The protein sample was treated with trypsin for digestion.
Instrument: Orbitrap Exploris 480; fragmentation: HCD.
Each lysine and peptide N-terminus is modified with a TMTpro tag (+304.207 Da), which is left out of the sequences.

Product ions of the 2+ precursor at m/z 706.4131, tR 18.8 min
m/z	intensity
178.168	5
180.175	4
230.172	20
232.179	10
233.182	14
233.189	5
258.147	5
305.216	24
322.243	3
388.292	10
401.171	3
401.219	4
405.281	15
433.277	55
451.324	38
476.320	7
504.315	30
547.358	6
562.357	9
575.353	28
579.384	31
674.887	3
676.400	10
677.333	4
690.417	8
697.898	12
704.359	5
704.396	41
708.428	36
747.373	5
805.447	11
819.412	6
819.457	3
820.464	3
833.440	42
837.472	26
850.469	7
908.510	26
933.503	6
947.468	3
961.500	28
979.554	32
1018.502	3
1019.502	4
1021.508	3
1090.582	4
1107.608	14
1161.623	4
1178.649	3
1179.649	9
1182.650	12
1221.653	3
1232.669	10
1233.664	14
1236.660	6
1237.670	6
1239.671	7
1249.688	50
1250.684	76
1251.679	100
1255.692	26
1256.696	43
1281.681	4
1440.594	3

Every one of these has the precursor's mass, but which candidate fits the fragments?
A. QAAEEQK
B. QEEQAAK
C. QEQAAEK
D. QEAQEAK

The peptide is QAAEEQK (A). Matches (b and y ions) = 12 for A, 5 for B, 4 for C and 4 for D.

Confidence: very high
Fragment matches: 433.28 [b1] | 833.44 [b5] | 704.40 [b4] | 451.32 [y1] | 708.43 [y3] | 979.55 [y6] | 579.38 [y2] | 504.32 [b2] | 961.50 [b6] | 575.35 [b3] | 837.47 [y4] | 908.51 [y5] | 305.22 [tag ion] | 405.28 [a1] | 697.90 [precursor-NH3++] | 805.45 [a5] | 676.40 [a4] | 562.36 [y2-NH3] | 690.42 [y3-H2O] | 476.32 [a2] | 547.36 [a3] | 933.50 [a6] | 820.46 [y4-H2O isotope] | 819.46 [y4-H2O] | 401.17 [int(AAEE)]